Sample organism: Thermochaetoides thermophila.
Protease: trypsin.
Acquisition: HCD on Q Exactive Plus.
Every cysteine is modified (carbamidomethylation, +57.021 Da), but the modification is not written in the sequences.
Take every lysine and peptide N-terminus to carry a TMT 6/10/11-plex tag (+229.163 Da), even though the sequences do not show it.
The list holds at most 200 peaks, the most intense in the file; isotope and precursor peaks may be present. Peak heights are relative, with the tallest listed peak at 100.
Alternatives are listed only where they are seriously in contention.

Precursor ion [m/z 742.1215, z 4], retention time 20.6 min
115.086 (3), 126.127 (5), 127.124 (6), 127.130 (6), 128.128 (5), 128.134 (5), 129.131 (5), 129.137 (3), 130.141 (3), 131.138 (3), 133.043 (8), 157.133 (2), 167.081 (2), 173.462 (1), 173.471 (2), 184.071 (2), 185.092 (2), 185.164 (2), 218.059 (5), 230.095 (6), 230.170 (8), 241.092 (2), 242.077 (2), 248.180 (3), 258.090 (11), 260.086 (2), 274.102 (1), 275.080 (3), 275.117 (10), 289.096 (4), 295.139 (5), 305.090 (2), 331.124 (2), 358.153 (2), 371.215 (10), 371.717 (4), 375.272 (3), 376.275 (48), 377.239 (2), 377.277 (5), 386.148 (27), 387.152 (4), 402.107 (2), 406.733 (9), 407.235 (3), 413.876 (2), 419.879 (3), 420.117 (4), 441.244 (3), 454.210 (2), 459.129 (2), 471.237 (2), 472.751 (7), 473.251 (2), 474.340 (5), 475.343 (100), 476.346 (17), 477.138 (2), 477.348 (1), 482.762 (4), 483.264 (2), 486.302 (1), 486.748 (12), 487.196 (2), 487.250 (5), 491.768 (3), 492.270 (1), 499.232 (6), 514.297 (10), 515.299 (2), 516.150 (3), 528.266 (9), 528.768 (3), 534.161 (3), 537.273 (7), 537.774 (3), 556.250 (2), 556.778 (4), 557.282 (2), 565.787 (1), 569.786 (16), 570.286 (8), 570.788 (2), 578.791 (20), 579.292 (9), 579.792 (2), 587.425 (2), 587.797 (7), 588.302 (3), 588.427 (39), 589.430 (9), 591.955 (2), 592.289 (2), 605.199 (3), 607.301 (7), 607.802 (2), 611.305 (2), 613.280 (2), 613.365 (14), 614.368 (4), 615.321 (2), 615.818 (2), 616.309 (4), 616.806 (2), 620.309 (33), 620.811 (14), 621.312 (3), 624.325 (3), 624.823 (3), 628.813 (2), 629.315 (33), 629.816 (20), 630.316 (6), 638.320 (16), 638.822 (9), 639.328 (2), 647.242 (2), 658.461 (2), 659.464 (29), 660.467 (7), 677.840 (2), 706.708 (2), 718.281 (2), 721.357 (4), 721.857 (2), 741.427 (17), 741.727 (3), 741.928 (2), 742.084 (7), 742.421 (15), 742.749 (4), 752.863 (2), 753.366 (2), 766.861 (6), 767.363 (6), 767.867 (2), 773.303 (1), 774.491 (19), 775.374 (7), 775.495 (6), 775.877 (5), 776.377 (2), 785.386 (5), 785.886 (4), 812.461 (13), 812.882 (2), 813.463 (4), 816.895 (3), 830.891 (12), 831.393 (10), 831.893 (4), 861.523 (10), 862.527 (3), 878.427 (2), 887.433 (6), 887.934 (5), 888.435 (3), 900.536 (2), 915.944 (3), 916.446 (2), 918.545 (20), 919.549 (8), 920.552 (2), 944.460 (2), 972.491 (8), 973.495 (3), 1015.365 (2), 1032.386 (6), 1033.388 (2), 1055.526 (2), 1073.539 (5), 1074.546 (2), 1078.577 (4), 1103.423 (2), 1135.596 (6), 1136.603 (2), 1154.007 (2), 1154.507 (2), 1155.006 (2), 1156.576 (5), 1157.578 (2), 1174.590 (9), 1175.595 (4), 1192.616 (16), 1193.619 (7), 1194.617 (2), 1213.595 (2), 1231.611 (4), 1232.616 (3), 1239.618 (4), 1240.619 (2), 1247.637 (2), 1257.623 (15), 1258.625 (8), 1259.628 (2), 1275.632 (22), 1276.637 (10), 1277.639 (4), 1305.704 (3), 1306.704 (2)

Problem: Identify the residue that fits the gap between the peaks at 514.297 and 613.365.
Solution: A residue mass of 99.068, that of valine (V), matches the observed gap of 99.068.

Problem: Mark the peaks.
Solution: reporter 126.13, reporter 127.12, reporter 127.13, reporter 128.13, reporter 128.13, reporter 129.13, reporter 129.14, reporter 130.14, reporter 131.14, immonium C(cam) 133.04, internal GC 218.06, internal PC-CO 230.10, cleaved tag 230.17, internal GSD-H2O 242.08, internal PC 258.09, internal GSD 260.09, internal SDA 274.10, internal GGC 275.08, internal CQ 289.10, internal CGS 305.09, internal GSDA 331.12, b4^2+ 371.22, b4^2+ M+1 371.72, y1 376.28, b1 377.24, y1 M+1 377.28, internal PCQ 386.15, internal PCQ M+1 387.15, b5^2+ 406.73, b5^2+ M+1 407.24, internal CGSD 420.12, y2 475.34, y2 M+1 476.35, y2 M+2 477.35, a2 486.30, b6^2+ 486.75, internal TPCQ 487.20, b6^2+ M+1 487.25, internal PCQL 499.23, b2 514.30, b2 M+1 515.30, b7-H2O^2+ 528.27, b7-H2O^2+ M+1 528.77, b7^2+ 537.27, b7^2+ M+1 537.77, internal PCQLG 556.25, b8-H2O^2+ 578.79, b8-H2O^2+ M+1 579.29, b8-H2O^2+ M+2 579.79, b8^2+ 587.80, b8^2+ M+1 588.30, y3 588.43, y3 M+1 589.43, internal PCQLGG 613.28, b3 613.37, b3 M+1 614.37, b9-H2O^2+ 629.32, b9-H2O^2+ M+1 629.82, b9-H2O^2+ M+2 630.32, b9^2+ 638.32, b9^2+ M+1 638.82, b9^2+ M+2 639.33, y4 659.46, y4 M+1 660.47, b10-H2O^2+ 677.84, b11^2+ 766.86, b11^2+ M+1 767.36, b11^2+ M+2 767.87, y5 774.49, y5 M+1 775.50, b5 812.46, b5 M+1 813.46, b12^2+ 830.89, b12^2+ M+1 831.39, b12^2+ M+2 831.89, y6 861.52, y6 M+1 862.53, b13-H2O^2+ 878.43, b13^2+ 887.43, b13^2+ M+1 887.93, b13^2+ M+2 888.44, y7-H2O 900.54, b14^2+ 915.94, b14^2+ M+1 916.45, y7 918.55, y7 M+1 919.55, y7 M+2 920.55, b15^2+ 944.46, b6 972.49, b6 M+1 973.50, b7-H2O 1055.53, b7 1073.54, b7 M+1 1074.55, y8 1078.58, y9 1135.60, y9 M+1 1136.60, b19^2+ 1154.01, b19^2+ M+1 1154.51, b19^2+ M+2 1155.01, b8-H2O 1156.58, b8-H2O M+1 1157.58, b8 1174.59, b8 M+1 1175.60, y10 1192.62, y10 M+1 1193.62, y10 M+2 1194.62, a9 1247.64, b9-H2O 1257.62, b9-H2O M+1 1258.63, b9-H2O M+2 1259.63, b9 1275.63, b9 M+1 1276.64, b9 M+2 1277.64, y11 1305.70, y11 M+1 1306.70

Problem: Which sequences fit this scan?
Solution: FHVQACTTTPCQLGGCGSDAIVK, 0.99

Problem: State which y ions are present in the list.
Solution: y1, y2, y3, y4, y5, y6, y7, y8, y9, y10 and y11.

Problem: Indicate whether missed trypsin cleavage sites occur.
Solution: There are none.

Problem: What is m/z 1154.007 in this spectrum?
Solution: What appears at m/z 1154.007 is b19^2+, namely the first 19 residues (FHVQACTTTPCQLGGCGSD), charge 2+.